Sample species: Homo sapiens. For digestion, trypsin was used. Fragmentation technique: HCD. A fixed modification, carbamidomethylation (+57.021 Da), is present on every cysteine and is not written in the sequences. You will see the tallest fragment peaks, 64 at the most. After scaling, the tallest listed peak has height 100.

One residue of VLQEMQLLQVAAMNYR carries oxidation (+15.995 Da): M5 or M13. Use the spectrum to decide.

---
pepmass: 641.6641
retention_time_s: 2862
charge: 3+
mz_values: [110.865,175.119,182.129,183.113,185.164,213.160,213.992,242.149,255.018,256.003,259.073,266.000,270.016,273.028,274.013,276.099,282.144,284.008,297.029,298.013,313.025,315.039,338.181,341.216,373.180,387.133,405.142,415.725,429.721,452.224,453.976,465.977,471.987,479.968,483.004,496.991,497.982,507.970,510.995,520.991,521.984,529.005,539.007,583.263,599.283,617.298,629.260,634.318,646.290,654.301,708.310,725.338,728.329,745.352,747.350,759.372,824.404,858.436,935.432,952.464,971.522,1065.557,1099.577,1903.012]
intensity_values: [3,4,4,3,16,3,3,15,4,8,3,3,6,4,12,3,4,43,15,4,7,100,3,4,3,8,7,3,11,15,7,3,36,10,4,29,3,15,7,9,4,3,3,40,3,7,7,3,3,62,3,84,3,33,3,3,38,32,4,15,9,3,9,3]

Modification site M5, peptide VLQEM(+15.99)QLLQVAAMNYR. Evidence: y4 at 583.263, y5 at 654.301 and y6 at 725.338. Fits M5. Does not fit M13.

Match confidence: 0.99
Ions assigned: 175.119 y1 | 185.164 a2 | 213.160 b2 | 242.149 LQ internal | 276.099 M(+15.99)Q internal | 338.181 y2 | 341.216 b3 | 387.133 QEM(+15.99)-H2O internal | 405.142 QEM(+15.99) internal | 452.224 y3 | 583.263 y4 | 599.283 b5-H2O | 617.298 b5 | 654.301 y5 | 708.310 y6-NH3 | 725.338 y6 | 728.329 b6-NH3 | 745.352 b6 | 824.404 y7 | 858.436 b7 | 935.432 y8-NH3 | 952.464 y8 | 971.522 b8 | 1065.557 y9 | 1099.577 b9